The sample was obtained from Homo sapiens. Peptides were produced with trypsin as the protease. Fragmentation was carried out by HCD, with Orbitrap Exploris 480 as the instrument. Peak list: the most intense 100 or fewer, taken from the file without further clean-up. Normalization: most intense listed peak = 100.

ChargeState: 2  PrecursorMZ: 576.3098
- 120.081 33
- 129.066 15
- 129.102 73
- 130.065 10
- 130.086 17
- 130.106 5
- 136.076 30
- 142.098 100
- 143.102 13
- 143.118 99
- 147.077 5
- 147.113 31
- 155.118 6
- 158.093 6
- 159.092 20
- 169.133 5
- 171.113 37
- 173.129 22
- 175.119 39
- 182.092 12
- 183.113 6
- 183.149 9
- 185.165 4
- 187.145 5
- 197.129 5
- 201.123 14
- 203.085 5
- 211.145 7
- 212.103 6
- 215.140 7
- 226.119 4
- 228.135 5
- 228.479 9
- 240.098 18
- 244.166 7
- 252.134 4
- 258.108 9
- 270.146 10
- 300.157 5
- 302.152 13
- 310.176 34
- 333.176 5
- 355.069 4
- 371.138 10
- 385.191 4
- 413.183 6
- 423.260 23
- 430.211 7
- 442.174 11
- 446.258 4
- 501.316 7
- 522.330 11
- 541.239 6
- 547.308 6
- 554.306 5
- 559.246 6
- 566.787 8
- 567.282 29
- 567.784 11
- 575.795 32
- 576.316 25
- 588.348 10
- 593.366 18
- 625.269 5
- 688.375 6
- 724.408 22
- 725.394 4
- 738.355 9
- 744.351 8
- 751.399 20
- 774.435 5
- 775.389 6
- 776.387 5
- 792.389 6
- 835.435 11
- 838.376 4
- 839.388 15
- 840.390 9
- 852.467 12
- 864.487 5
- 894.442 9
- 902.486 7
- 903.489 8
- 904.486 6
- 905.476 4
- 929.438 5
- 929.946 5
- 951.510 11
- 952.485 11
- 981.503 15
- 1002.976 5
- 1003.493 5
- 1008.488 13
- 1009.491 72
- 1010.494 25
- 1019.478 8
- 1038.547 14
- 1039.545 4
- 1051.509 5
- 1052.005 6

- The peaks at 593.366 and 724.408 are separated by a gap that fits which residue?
  The peaks are 131.042 apart, matching methionine (M) with residue mass 131.040.

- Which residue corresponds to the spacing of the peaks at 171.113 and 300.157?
  Measured gap 129.044 versus residue mass 129.043: a match to glutamate (E).

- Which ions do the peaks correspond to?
  y_1 (147.113), y_2 (310.176), y_3 (423.260), y_4 (522.330), y_5 (593.366), y_6 (724.408), y_7 (852.467), y_8 (981.503), b_2 (171.113), b_3 (300.157), y_1-H2O (129.102), y_1-NH3 (130.086), y_7-NH3 (835.435), b_5-H2O (541.239), a_2 (143.118), internal MAV (302.152), internal QMAV (430.211), imm. Y (136.076), y_1-H2O isotope (130.106)

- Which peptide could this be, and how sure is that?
  - GLEQMAVIYK: 99%